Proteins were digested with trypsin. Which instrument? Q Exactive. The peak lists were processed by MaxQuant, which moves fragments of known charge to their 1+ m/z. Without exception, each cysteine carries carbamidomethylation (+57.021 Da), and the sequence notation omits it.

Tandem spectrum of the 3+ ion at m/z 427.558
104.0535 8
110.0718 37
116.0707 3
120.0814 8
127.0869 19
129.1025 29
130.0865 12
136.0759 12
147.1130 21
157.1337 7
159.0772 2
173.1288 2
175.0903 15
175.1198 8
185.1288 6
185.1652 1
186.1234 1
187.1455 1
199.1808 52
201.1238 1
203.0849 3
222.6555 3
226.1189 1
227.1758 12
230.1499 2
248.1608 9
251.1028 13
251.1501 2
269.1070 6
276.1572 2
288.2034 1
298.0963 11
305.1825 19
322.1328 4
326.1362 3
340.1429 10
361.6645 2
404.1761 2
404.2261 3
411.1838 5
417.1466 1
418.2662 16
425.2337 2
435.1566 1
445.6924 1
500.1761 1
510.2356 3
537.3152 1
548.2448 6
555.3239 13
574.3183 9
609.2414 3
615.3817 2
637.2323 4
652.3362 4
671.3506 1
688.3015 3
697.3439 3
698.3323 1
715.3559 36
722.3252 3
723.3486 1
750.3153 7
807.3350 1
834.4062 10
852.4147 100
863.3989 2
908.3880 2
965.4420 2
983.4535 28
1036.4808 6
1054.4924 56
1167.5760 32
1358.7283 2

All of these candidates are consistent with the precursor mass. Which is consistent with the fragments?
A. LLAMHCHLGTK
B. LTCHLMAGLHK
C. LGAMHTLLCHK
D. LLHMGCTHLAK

LLAMHCHLGTK, choice A.

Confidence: 99%
Explained peaks: 104.0535 = imm M, 110.0718 = imm H, 116.0707 = y2-NH3 2+, 129.1025 = y1-H2O, 130.0865 = y1-NH3, 147.1130 = y1, 157.1337 = int LA-CO, 159.0772 = int GT, 175.0903 = int AM-CO, 185.1288 = int LA, 199.1808 = a2, 201.1238 = y4-NH3 2+, 203.0849 = int AM, 227.1758 = b2, 230.1499 = y2-H2O, 248.1608 = y2, 251.1501 = int HL, 269.1070 = int MH, 298.0963 = int HC, 305.1825 = y3, 340.1429 = int AMH, 411.1838 = int CHL, 418.2662 = y4, 435.1566 = int HCH, 500.1761 = int AMHC, 537.3152 = y5-H2O, 555.3239 = y5, 697.3439 = y6-H2O, 698.3323 = y6-NH3, 715.3559 = y6, 834.4062 = y7-H2O, 852.4147 = y7, 863.3989 = b7, 965.4420 = y8-H2O, 983.4535 = y8, 1036.4808 = y9-H2O, 1054.4924 = y9, 1167.5760 = y10